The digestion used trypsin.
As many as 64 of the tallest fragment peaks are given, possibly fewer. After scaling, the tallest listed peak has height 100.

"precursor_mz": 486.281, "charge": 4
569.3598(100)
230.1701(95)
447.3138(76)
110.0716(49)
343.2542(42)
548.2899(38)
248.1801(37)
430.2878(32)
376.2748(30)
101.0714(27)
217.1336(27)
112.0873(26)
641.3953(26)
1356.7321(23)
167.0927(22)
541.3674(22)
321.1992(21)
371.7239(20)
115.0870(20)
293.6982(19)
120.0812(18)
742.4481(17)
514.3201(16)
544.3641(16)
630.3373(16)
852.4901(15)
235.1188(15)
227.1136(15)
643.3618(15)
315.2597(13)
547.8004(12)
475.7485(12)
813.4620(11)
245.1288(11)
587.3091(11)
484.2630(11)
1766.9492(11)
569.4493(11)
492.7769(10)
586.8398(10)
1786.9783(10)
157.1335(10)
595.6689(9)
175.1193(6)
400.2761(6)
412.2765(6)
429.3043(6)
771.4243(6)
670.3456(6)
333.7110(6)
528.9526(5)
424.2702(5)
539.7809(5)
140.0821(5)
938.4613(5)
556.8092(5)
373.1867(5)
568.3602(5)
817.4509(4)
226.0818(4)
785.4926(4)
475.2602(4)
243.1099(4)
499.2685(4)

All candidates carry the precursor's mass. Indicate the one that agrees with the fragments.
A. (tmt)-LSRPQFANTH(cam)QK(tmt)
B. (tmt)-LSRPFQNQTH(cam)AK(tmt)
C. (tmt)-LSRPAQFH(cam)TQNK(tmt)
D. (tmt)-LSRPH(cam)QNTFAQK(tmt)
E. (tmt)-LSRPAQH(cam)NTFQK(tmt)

Final answer: B, (tmt)-LSRPFQNQTH(cam)AK(tmt). In terms of matched b and y ions, the counts are 7 for A, 14 for B, 6 for C, 6 for D and 6 for E.

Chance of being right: 90%
Annotated peaks:
376.2748 y1
447.3138 y2
641.3953 y3
321.1992 y3^2
742.4481 y4
371.7239 y4^2
492.7769 y6^2
556.8092 y7^2
630.3373 y8^2
1356.7321 y9
343.2542 b1
430.2878 b2
293.6982 b3^2
499.2685 b10^3
429.3043 y2-18
852.4901 y5-18
484.2630 y6-17^2
547.8004 y7-18^2
548.2899 y7-17^2
670.3456 y9-17^2
412.2765 b2-18
569.3598 b3-17
333.7110 b4-17^2
315.2597 a1
217.1336 internal PF-28
243.1099 internal QN
245.1288 internal PF
373.1867 internal PFQ
101.0714 imm Q
110.0716 imm H
112.0873 imm R-17
120.0812 imm F
230.1701 cleaved tag